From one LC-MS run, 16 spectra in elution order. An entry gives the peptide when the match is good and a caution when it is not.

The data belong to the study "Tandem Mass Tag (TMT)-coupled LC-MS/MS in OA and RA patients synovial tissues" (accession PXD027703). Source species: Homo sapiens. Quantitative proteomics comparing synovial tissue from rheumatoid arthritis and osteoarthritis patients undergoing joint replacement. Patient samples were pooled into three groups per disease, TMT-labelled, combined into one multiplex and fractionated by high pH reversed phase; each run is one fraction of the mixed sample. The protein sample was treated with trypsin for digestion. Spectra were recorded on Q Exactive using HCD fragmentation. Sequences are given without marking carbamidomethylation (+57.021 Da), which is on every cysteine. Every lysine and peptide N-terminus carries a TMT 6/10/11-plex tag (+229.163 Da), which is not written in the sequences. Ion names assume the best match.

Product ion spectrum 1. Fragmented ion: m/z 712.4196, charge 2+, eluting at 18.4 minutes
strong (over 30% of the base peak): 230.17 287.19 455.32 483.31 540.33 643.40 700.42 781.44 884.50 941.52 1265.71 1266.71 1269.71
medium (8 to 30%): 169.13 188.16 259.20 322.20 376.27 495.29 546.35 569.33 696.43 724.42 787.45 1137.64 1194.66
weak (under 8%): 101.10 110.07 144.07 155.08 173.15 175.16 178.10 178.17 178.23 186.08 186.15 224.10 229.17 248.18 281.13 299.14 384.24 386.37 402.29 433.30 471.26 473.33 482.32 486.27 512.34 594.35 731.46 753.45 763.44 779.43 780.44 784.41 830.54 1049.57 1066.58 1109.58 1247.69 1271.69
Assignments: internal GP at 155.08, intact tag at 230.17, a1 at 259.20, b1 at 287.19, internal GPSG at 299.14, y1 at 376.27, b2 at 384.24, y2 at 433.30, a3 at 455.32, y8^2+ at 471.26, b3 at 483.31, a4 at 512.34, b4 at 540.33, y3 at 546.35, y10^2+ at 569.33, y4 at 643.40, a6 at 696.43, y5 at 700.42, b6 at 724.42, a7 at 753.45, b7-H2O at 763.44, b7 at 781.44, y6 at 787.45, y7 at 884.50, y8 at 941.52, y10 at 1137.64
Possible peptides:
#1 GPVGPSGPP[Oxidation]GK | moderate
Precursor neutral mass: 1422.825 Da

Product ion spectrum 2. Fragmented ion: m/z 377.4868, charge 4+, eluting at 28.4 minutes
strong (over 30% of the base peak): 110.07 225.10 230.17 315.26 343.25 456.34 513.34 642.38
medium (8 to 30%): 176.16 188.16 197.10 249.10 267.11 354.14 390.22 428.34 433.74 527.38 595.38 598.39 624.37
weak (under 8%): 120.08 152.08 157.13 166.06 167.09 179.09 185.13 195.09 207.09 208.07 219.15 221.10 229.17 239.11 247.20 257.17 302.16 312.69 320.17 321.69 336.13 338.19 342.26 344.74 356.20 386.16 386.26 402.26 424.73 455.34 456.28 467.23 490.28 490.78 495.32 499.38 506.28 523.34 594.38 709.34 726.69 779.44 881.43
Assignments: imm(H) at 110.07, internal LA-CO at 157.13, internal LA at 185.13, internal SH-CO at 197.10, internal SH-H2O at 207.09, internal SH at 225.10, intact tag at 230.17, internal HE-CO at 239.11, internal HE-H2O at 249.10, y2^2+ at 257.17, internal HE at 267.11, y3-H2O^2+ at 312.69, a1 at 315.26, internal LSH-H2O at 320.17, y3^2+ at 321.69, internal SHE-H2O at 336.13, internal LSH at 338.19, b1 at 343.25, internal SHE at 354.14, y4^2+ at 390.22, y5-H2O^2+ at 424.73, a2 at 428.34, y5^2+ at 433.74, b2 at 456.34, y6^2+ at 490.28, y6^2+ isotope at 490.78, y2-H2O at 495.32, a3 at 499.38, y2 at 513.34, b3 at 527.38, y3-H2O at 624.37, y3 at 642.38, y4 at 779.44
Possible peptides:
#1 LLALSHEHK via the M+1 peak | very high
Source protein: Myomesin-1 (MYOM1, P52179) | Taxon: Homo sapiens | Precursor neutral mass: 1505.918 Da (M+1 peak) | Order taken from the database: H8-K9

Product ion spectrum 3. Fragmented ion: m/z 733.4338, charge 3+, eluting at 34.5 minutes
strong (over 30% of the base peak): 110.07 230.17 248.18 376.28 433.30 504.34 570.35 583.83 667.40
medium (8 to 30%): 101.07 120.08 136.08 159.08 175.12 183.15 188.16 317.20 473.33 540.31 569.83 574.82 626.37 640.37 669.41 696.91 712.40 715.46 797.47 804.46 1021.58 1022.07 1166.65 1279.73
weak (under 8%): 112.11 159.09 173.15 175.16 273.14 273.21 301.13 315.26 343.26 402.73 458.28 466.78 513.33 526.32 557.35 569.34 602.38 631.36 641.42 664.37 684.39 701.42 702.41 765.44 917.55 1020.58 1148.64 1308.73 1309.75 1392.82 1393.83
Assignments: imm(H) at 110.07, imm(F) at 120.08, imm(Y) at 136.08, intact tag at 230.17, internal HY-CO at 273.14, internal HY at 301.13, a1 at 317.20, y1 at 376.28, y5^2+ at 402.73, y2 at 433.30, b4^2+ at 466.78, y3 at 504.34, b5^2+ at 540.31, b6-H2O^2+ at 574.82, b6^2+ at 583.83, b7-H2O^2+ at 631.36, b7^2+ at 640.37, y4 at 667.40, b8^2+ at 696.91, b9^2+ at 765.44, y5 at 804.46, y6 at 917.55, b6-H2O at 1148.64, b6 at 1166.65, b7 at 1279.73, b8 at 1392.82, b8 isotope at 1393.83
Possible peptides:
#1 DKTEFSIIHYAGK via the M+2 peak | high
Source protein: Myosin-11 (MYH11, P35749) | Taxon: Homo sapiens | Precursor neutral mass: 2197.280 Da (M+2 peak) | Order taken from the database: D1-E4

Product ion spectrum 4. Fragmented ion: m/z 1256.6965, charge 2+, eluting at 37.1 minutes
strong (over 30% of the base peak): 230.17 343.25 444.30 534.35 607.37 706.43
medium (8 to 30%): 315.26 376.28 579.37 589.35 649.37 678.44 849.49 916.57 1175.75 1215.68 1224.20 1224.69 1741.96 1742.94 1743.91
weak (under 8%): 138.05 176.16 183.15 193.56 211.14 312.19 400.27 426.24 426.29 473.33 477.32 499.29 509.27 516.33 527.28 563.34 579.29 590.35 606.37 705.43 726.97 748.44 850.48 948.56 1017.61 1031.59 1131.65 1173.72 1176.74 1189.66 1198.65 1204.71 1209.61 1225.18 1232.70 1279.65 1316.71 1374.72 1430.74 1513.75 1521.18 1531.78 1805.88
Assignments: internal PI-CO at 183.15, internal PI at 211.14, intact tag at 230.17, internal PIT at 312.19, a1 at 315.26, b1 at 343.25, y1 at 376.28, internal PITGG at 426.24, b2-H2O at 426.29, b2 at 444.30, y2 at 477.32, y3-H2O at 516.33, internal PITGGT at 527.28, y3 at 534.35, a3 at 579.37, b3-H2O at 589.35, b3 at 607.37, y4 at 649.37, a4 at 678.44, b4 at 706.43, y5 at 748.44, y6 at 849.49, b6 at 916.57, y7 at 948.56, b7 at 1017.61, y8-CH4SO at 1031.59, b9 at 1131.65, a10 at 1204.71, y10-CH4SO at 1215.68, b10 at 1232.70, y16-CH4SO at 1741.96
Possible peptides:
#1 ITYVPITGGTPSM[Oxidation]VTVDGTK via the M+1 peak | moderate
#2 ITYVPITGGTP[Oxidation]SMVTVDGTK via the M+1 peak | very low
Same sequence; the site is what is uncertain.
Source protein: Tenascin (TNC, P24821) | Taxon: Homo sapiens | Precursor neutral mass: 2511.378 Da (M+1 peak)

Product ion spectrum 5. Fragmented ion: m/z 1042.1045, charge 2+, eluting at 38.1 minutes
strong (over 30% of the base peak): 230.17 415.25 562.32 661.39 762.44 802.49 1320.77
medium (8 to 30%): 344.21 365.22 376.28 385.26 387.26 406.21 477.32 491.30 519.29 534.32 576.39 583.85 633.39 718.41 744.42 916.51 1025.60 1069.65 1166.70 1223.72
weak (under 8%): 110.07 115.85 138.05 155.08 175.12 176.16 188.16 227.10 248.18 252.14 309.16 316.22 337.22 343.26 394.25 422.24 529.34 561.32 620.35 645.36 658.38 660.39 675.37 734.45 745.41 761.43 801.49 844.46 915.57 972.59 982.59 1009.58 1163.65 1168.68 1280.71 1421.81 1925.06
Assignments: internal PG at 155.08, internal PE at 227.10, intact tag at 230.17, internal PGP at 252.14, internal GPPG at 309.16, a1 at 316.22, b1 at 344.21, internal PPGI at 365.22, y1 at 376.28, a2 at 387.26, internal PGPPG at 406.21, b2 at 415.25, y2 at 477.32, internal PGPPGI at 519.29, a3 at 534.32, b3 at 562.32, y3 at 576.39, y9^2+ at 583.85, a4 at 633.39, b4 at 661.39, b5-H2O at 744.42, b5-NH3 at 745.41, b5 at 762.44, y5 at 802.49, y6 at 915.57, b7 at 916.51, y7 at 972.59, y8 at 1069.65, y9 at 1166.70, y10 at 1223.72, b11 at 1280.71, y11 at 1320.77, y12 at 1421.81
Possible peptides:
#1 NAFVTPGPPGIPEVTK via the M+1 peak | very high
Source protein: Titin (TTN, Q8WZ42) | Taxon: Homo sapiens | Precursor neutral mass: 2082.194 Da (M+1 peak) | Order taken from the database: P12-E13

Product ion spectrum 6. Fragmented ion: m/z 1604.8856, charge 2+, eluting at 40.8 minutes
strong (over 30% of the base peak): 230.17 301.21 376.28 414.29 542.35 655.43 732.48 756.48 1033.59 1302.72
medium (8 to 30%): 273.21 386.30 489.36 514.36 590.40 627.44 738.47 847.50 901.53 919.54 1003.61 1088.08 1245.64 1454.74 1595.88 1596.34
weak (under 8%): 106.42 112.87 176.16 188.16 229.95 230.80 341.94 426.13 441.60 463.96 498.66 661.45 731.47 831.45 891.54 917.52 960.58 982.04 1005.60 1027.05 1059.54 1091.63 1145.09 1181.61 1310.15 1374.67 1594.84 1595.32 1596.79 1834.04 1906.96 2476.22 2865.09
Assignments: intact tag at 230.17, a1 at 273.21, b1 at 301.21, y1 at 376.28, a2 at 386.30, b2 at 414.29, y2 at 489.36, a3 at 514.36, b3 at 542.35, y3 at 590.40, a4 at 627.44, b4 at 655.43, y4 at 661.45, y5 at 732.48, b5-H2O at 738.47, b5 at 756.48, y6 at 847.50, a6 at 891.54, b6-H2O at 901.53, y13^2+ at 917.52, b6 at 919.54, y7 at 960.58, y14^2+ at 982.04, b7 at 1033.59, y16^2+ at 1088.08, y8 at 1091.63, y17^2+ at 1145.09, y10 at 1302.72, parent-NH3^2+ at 1595.88, y13 at 1834.04
Possible peptides:
#1 AIQLTYNPDESSKPNMIDAATLK via the M+1 peak | very high
Source protein: Fibrinogen gamma chain (FGG, P02679) | Taxon: Homo sapiens | Precursor neutral mass: 3207.757 Da (M+1 peak) | Order taken from the database: P8-D9, S11-K13, P14-N15

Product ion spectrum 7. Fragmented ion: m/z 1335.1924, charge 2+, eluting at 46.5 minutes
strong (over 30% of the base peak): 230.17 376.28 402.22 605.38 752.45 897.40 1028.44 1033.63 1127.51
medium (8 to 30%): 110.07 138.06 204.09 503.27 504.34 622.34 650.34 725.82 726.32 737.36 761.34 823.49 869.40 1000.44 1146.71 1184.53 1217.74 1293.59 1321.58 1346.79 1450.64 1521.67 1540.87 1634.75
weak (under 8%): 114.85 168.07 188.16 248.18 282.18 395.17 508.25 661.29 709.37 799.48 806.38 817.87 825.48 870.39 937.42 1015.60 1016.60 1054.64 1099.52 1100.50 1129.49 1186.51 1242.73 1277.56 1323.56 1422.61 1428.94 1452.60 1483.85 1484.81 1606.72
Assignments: imm(H) at 110.07, intact tag at 230.17, internal ALP at 282.18, y1 at 376.28, internal GHEA at 395.17, b2 at 402.22, b3 at 503.27, y2 at 504.34, y3 at 605.38, a4 at 622.34, b4 at 650.34, a5 at 709.37, b11^2+ at 725.82, b11^2+ isotope at 726.32, b5 at 737.36, y4 at 752.45, b12^2+ at 761.34, b13^2+ at 817.87, y5 at 823.49, a6 at 869.40, b6 at 897.40, a7 at 1000.44, y7-NH3 at 1016.60, b7 at 1028.44, y7 at 1033.63, a8 at 1099.52, b8 at 1127.51, y8 at 1146.71, b9 at 1184.53, y9 at 1217.74, a10 at 1293.59, b10 at 1321.58, y10 at 1346.79, b11 at 1450.64, y11 at 1483.85, b12 at 1521.67, y12 at 1540.87, b13 at 1634.75
Possible peptides:
#1 GDTFSCMVGHEALPLAFTQK via the M+2 peak | very high
Source protein: Immunoglobulin heavy constant alpha 1 (IGHA1, P01876) | Taxon: Homo sapiens | Precursor neutral mass: 2668.370 Da (M+2 peak) | Order taken from the database: G1-D2, P14-L15

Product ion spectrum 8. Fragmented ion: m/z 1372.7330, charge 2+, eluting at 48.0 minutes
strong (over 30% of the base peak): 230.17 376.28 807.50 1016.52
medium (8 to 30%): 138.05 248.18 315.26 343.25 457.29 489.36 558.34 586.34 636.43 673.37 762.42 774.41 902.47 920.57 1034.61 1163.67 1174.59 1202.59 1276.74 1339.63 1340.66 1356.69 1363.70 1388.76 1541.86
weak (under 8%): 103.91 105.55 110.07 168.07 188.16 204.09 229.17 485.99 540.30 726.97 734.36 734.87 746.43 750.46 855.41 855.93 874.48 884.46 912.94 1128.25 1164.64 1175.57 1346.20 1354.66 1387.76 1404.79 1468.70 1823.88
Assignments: imm(H) at 110.07, intact tag at 230.17, a1 at 315.26, b1 at 343.25, y1 at 376.28, b2 at 457.29, y2 at 489.36, a3 at 558.34, b3 at 586.34, y3 at 636.43, b4 at 673.37, b10^2+ at 734.36, b10^2+ isotope at 734.87, a5 at 746.43, y4 at 750.46, y11-H2O^2+ at 762.42, b5 at 774.41, y5 at 807.50, a6 at 874.48, b6-H2O at 884.46, b6 at 902.47, y6 at 920.57, b7 at 1016.52, y7 at 1034.61, y8 at 1163.67, a8 at 1174.59, b18-H2O^2+ at 1175.57, b8 at 1202.59, y9 at 1276.74, b9 at 1339.63, parent-NH3^2+ at 1363.70, y10-NH3 at 1387.76, y10-NH3 isotope at 1388.76, y10 at 1404.79, y11 at 1541.86, b13 at 1823.88
Possible peptides:
#1 INESTQNWHQLENIGNFIK via the M+1 peak | very high
Source protein: Calponin-1 (CNN1, P51911) | Taxon: Homo sapiens | Precursor neutral mass: 2743.451 Da (M+1 peak) | Order taken from the database: none

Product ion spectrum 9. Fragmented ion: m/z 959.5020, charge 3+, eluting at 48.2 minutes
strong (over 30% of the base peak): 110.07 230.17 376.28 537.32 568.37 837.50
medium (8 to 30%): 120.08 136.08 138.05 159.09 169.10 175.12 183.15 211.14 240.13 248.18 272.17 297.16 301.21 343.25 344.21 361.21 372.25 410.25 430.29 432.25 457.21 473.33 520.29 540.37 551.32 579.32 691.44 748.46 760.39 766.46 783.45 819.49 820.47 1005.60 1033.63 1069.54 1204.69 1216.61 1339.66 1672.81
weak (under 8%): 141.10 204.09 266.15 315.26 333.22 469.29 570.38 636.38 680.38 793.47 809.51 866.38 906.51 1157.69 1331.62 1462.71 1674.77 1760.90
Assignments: imm(F) at 120.08, internal AP-CO at 141.10, internal AP at 169.10, y1 at 175.12, internal PL-CO at 183.15, internal PL at 211.14, intact tag at 230.17, internal APA at 240.13, internal PPA at 266.15, y2 at 272.17, internal PAAG at 297.16, b1 at 301.21, b2 at 372.25, internal PLMD at 457.21, b3 at 469.29, y5-NH3 at 520.29, y5 at 537.32, a4 at 540.37, b4 at 568.37, y6 at 636.38, b6-H2O at 748.46, b6 at 766.46, y7 at 783.45, a7 at 809.51, b7-H2O at 819.49, b7 at 837.50, b9 at 1005.60, y10 at 1069.54, b12 at 1204.69, y11 at 1216.61, y15 at 1672.81
Possible peptides:
#1 AAPVPTAPAAGAPLMDFGNDFVPPAPR | very high
Source protein: Reticulon-4 (RTN4, Q9NQC3) | Taxon: Homo sapiens | Precursor neutral mass: 2875.484 Da | Order taken from the database: P5-T6, P8-A9, A10-A12, P13-D16, G18-D20, P23-A25

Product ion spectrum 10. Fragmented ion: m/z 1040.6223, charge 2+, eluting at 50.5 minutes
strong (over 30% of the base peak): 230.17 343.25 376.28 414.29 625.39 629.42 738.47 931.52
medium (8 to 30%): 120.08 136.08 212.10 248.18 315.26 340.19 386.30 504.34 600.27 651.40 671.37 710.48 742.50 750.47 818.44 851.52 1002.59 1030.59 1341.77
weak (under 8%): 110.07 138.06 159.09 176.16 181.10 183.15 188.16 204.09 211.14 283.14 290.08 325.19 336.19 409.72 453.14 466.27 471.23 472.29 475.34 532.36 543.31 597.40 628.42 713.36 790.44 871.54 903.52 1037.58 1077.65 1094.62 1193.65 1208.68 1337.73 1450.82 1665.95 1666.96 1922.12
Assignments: internal IP-CO at 183.15, internal IP at 211.14, internal PN at 212.10, intact tag at 230.17, internal APN at 283.14, a1 at 315.26, internal PNI at 325.19, internal PLE at 340.19, b1 at 343.25, y1 at 376.28, a2 at 386.30, b2 at 414.29, internal PLEM at 471.23, y2 at 475.34, y3 at 532.36, a4 at 597.40, internal PLEME at 600.27, b4 at 625.39, y4 at 629.42, a5 at 710.48, internal PLEMEL at 713.36, b5 at 738.47, y5 at 742.50, y6 at 871.54, y7 at 1002.59, b8 at 1077.65, b10 at 1337.73, y10 at 1341.77, b11 at 1450.82, y13 at 1665.95, y13 isotope at 1666.96
Possible peptides:
#1 LAPNIPLEMELPGVK via the M+1 peak | very high
Source protein: PDZ and LIM domain protein 3 (PDLIM3, Q53GG5) | Taxon: Homo sapiens | Precursor neutral mass: 2079.230 Da (M+1 peak) | Order taken from the database: P3-N4, P6-E8

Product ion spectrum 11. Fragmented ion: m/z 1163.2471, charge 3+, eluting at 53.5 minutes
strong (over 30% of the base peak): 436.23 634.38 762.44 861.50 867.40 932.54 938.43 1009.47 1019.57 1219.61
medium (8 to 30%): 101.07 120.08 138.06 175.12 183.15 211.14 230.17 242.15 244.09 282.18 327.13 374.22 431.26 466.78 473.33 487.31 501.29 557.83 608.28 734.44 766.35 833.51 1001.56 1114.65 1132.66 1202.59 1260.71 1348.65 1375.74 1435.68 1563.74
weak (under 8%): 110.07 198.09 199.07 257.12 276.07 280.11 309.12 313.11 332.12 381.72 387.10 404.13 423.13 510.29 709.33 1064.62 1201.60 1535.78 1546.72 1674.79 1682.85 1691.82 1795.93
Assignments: imm(Q) at 101.07, imm(F) at 120.08, y1 at 175.12, internal PL-CO at 183.15, internal PL at 211.14, intact tag at 230.17, internal LQ at 242.15, internal QD at 244.09, internal QQ at 257.12, internal DC at 276.07, internal PLA at 282.18, b2 at 374.22, internal QDC at 404.13, internal DCF at 423.13, y3 at 436.23, b3 at 487.31, y5 at 608.28, b4 at 634.38, y6 at 709.33, a5 at 734.44, b5 at 762.44, y7 at 766.35, a6 at 833.51, b6 at 861.50, y8 at 867.40, b7 at 932.54, y9 at 938.43, b8-H2O at 1001.56, y10 at 1009.47, b8 at 1019.57, b9-H2O at 1114.65, b9 at 1132.66, y12-H2O at 1201.60, y12-H2O isotope at 1202.59, y12 at 1219.61, b10 at 1260.71, y13 at 1348.65, b11 at 1375.74, y14 at 1435.68, b12 at 1535.78, y15-NH3 at 1546.72, y15 at 1563.74, b13 at 1682.85, b14 at 1795.93
Possible peptides:
#1 GSLFQVASLQDCFLQQSEPLAATGTGDFNR via the M+1 peak | very high
Source protein: Thrombospondin-4 (THBS4, P35443) | Taxon: Homo sapiens | Precursor neutral mass: 3486.719 Da (M+1 peak) | Order taken from the database: G1-S2, P19-L20, G26-D27, F28-N29

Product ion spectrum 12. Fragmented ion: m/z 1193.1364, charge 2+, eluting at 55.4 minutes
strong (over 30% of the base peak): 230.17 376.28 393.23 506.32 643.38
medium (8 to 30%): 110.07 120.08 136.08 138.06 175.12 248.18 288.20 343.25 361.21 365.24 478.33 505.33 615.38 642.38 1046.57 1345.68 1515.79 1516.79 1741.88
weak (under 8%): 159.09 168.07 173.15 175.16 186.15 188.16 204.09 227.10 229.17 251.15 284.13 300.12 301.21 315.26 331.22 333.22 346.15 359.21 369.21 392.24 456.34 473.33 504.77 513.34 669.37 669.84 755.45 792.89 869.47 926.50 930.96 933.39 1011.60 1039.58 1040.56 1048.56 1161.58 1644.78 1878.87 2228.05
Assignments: imm(H) at 110.07, imm(F) at 120.08, imm(Y) at 136.08, y1 at 175.12, internal PE at 227.10, intact tag at 230.17, internal LH at 251.15, internal PEG at 284.13, internal PSD at 300.12, a1 at 365.24, b1 at 393.23, a2 at 478.33, b2 at 506.32, a3 at 615.38, b3 at 643.38, y5 at 669.37, b10^2+ at 669.84, b12-H2O^2+ at 792.89, b5 at 869.47, b6 at 926.50, b7 at 1039.58, y8 at 1046.57, y11 at 1345.68, y13 at 1515.79, y13 isotope at 1516.79, y15 at 1741.88
Possible peptides:
#1 YLHPEGLPSDYTISFLFR via the M+1 peak | very high
Source protein: Collagen alpha-1(XIV) chain (COL14A1, Q05707) | Taxon: Homo sapiens | Precursor neutral mass: 2384.258 Da (M+1 peak) | Order taken from the database: P4-E5, P8-D10, Y11-I13, S14-F17

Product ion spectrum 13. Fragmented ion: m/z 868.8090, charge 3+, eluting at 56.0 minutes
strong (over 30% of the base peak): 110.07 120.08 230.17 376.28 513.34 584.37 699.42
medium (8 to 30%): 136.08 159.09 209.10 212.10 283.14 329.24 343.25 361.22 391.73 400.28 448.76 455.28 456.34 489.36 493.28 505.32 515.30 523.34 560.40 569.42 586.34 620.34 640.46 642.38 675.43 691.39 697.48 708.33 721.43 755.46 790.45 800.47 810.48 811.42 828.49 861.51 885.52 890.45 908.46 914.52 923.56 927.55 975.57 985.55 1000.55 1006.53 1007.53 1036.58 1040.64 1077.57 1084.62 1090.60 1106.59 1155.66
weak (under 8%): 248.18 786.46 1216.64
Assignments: intact tag at 230.17, b1 at 343.25, y1 at 376.28, b2 at 400.28, y2 at 505.32, y3 at 620.34, y4 at 691.39, y5 at 790.45, b6-H2O at 810.48, b6 at 828.49, b7 at 927.55, y7 at 1006.53, b8 at 1040.64, y8 at 1077.57
Possible peptides:
#1 LGIPMSVLMGAN[Deamidated]IASEVADEK | low
#2 LGIPMSVLMGANIASEVADEK via the M+1 peak | very low
A deamidated peptide is hard to tell from a heavier isotope of the unmodified one.
Source protein: Glycerol-3-phosphate dehydrogenase [NAD(+)], cytoplasmic (GPD1, P21695) | Taxon: Homo sapiens | Precursor neutral mass: 2603.405 Da

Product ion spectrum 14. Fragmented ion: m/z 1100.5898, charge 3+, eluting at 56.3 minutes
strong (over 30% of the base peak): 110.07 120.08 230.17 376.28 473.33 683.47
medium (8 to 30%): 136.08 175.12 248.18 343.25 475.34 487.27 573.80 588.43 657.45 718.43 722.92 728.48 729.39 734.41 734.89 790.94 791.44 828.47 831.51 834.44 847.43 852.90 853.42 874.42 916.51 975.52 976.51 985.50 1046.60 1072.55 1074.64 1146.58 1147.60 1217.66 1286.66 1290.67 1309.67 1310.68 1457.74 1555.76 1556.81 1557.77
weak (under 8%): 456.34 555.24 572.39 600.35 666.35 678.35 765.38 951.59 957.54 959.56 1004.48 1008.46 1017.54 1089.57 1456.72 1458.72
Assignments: imm(F) at 120.08, imm(Y) at 136.08, intact tag at 230.17, y1 at 376.28, y2 at 475.34, y3 at 588.43, b6 at 874.42
Possible peptides:
#1 YGGGFYSTQDTINAIEGLTEYSLLVK via the M+2 peak | low
#2 LTEKLQTYGGLLDEM[Oxidation]FNHAGAGRFR via the M+1 peak | very low
The evidence is split between these peptides.
Precursor neutral mass: 3298.748 Da (M+2 peak)

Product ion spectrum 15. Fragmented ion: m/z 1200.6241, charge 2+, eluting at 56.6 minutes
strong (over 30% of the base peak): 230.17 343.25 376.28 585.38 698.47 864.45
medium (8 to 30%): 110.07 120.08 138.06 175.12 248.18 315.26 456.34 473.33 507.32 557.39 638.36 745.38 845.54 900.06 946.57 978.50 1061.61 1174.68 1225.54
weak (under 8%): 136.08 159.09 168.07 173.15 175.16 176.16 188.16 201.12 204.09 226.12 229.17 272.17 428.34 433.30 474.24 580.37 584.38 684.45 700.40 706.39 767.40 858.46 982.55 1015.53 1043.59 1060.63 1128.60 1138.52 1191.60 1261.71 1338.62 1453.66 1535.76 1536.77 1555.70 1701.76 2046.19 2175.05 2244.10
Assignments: imm(F) at 120.08, internal LS at 201.12, intact tag at 230.17, a1 at 315.26, b1 at 343.25, y1 at 376.28, a2 at 428.34, b2 at 456.34, y2 at 507.32, a3 at 557.39, b3 at 585.38, y3 at 638.36, b4 at 698.47, y4 at 767.40, b5 at 845.54, y5 at 864.45, b6 at 946.57, y6 at 978.50, b7-H2O at 1043.59, b7 at 1061.61, y7 at 1138.52, b8 at 1174.68, parent-NH3^2+ at 1191.60, y8 at 1225.54, b9 at 1261.71, y9 at 1338.62, y10 at 1453.66, y12 at 1701.76
Possible peptides:
#1 LLELFTDLSCNPEMMK via the M+1 peak | very high
Source protein: BRO1 domain-containing protein BROX (BROX, Q5VW32) | Taxon: Homo sapiens | Precursor neutral mass: 2399.234 Da (M+1 peak) | Order taken from the database: none

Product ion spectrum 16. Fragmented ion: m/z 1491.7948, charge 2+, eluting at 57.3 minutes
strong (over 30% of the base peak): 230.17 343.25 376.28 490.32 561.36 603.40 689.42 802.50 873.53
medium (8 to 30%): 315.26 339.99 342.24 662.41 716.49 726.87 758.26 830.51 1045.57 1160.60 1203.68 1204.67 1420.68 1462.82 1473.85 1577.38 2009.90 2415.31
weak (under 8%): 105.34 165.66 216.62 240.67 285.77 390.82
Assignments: intact tag at 230.17, a1 at 315.26, b1 at 343.25, y1 at 376.28, b2 at 490.32, b3 at 561.36, y3 at 603.40, b4 at 689.42, y4 at 716.49, b5 at 802.50, y5 at 830.51, b6 at 873.53, b8 at 1045.57, b9 at 1160.60, y8 at 1203.68, b11 at 1420.68, y11 at 1462.82
Possible peptides:
#1 LFAQLAGDDMEVSATELMNILNK via the M+1 peak | very high
Source protein: Calpain small subunit 1 (CAPNS1, P04632) | Taxon: Homo sapiens | Precursor neutral mass: 2981.575 Da (M+1 peak) | Order taken from the database: G7-D8, M10-E11, S13-T15, E16-M18, L21-N22